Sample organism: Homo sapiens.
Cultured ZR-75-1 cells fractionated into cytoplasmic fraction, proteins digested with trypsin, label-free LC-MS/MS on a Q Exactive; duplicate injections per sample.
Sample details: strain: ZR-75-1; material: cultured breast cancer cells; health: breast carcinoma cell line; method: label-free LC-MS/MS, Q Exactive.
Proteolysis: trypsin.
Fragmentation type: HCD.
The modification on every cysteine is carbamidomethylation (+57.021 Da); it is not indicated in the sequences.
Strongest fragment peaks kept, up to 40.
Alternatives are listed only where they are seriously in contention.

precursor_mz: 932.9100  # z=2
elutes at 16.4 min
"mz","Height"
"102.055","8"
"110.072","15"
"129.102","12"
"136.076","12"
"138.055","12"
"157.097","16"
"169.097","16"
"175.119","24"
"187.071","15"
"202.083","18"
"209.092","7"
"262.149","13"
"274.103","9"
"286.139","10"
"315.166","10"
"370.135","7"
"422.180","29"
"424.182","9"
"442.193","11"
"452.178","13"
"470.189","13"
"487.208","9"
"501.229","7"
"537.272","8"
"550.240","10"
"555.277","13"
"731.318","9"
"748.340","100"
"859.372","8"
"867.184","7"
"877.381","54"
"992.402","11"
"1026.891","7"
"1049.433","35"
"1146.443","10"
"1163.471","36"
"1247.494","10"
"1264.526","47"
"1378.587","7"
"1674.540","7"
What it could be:
1. VGESNLTNGDEPTQCSR with an M+1 precursor (probable, 90%)
Elemental formula: C72H118N24O32S; Matched intensity: 76%; Backbone bonds with an ion: 13 of 16; Protein: MMS19 nucleotide excision repair protein homolog (MMS19, Q96T76); Protein's organism: Homo sapiens; Order taken from the database: V1-G2, S4-N5, P12-T13
Ions assigned:
102.055 → immonium E
129.102 → a2
157.097 → b2
175.119 → y1
187.071 → GE internal
202.083 → SN internal
262.149 → y2
274.103 → GES internal
286.139 → b3
315.166 → SNL internal
422.180 → y3
470.189 → b5-NH3
487.208 → b5
550.240 → y4
731.318 → y6-NH3
748.340 → y6
859.372 → y7-H2O
877.381 → y7
992.402 → y8
1049.433 → y9
1146.443 → y10-NH3
1163.471 → y10
1247.494 → y11-NH3
1264.526 → y11